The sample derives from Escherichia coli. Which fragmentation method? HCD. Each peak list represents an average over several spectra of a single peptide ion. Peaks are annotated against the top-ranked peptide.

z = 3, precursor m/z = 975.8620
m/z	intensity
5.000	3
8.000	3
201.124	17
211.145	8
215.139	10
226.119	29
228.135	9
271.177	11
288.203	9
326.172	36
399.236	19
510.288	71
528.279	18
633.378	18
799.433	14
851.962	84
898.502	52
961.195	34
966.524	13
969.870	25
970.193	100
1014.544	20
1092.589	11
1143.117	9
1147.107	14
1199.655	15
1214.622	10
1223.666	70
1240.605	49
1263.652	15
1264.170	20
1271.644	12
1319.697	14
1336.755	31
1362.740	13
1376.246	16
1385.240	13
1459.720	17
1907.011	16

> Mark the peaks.
y2 = 288.20; y5 = 633.38; y8++ = 510.29; y15++ = 851.96; y18++ = 1014.54; y20++ = 1092.59; y21++ = 1143.12; y22++ = 1199.66; y23++ = 1264.17; y25++ = 1385.24; b3 = 399.24; b4 = 528.28; b7 = 799.43; b8 = 898.50; b11 = 1223.67; b12 = 1336.76; b18 = 1907.01; b21++ = 1147.11; b24++ = 1319.70; b25++ = 1376.25; y2-NH3 = 271.18; y10-NH3 = 1214.62; y11-NH3 = 1271.64; y13-NH3 = 1459.72; p-H2O+++ = 969.87; p-NH3+++ = 970.19; IS internal = 201.12; PI internal = 211.15; LT internal = 215.14; PID internal = 326.17

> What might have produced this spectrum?
RIEELTGVPIDIISTGPDRTETMILR (confidence 0.99)